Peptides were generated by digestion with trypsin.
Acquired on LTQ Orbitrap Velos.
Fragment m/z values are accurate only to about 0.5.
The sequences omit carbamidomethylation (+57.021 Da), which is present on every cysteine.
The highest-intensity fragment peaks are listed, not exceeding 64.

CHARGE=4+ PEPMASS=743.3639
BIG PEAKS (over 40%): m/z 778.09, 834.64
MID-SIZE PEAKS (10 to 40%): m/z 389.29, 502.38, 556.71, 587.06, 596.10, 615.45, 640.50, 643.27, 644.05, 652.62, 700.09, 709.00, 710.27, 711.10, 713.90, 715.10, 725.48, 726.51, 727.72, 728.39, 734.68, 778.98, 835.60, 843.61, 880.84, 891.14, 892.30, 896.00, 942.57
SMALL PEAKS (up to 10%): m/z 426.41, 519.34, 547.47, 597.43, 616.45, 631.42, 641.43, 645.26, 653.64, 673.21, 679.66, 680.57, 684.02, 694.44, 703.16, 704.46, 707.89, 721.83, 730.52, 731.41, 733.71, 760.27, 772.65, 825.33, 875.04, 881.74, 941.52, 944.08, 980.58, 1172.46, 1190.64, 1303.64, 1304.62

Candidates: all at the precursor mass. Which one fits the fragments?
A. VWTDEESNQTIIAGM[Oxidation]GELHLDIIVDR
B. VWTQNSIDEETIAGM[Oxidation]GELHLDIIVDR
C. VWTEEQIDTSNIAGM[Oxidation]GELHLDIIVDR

A, namely VWTDEESNQTIIAGM[Oxidation]GELHLDIIVDR.

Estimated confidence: near certain
Assignments: 389.29 = y3, 615.45 = y5, 730.52 = y6, 843.61 = y7, 980.58 = y8, 547.47 = y9++, 640.50 = y11++, 713.90 = y12++, 778.09 = y14++, 834.64 = y15++, 891.14 = y16++, 941.52 = y17++, 896.00 = y24+++, 631.42 = b5, 760.27 = b6, 1190.64 = b10, 1303.64 = b11, 652.62 = b11++, 875.04 = b16++, 597.43 = y5-H2O, 502.38 = y4 or b4, 709.00 = y19+++ or b12++, 1304.62 = b11 iso1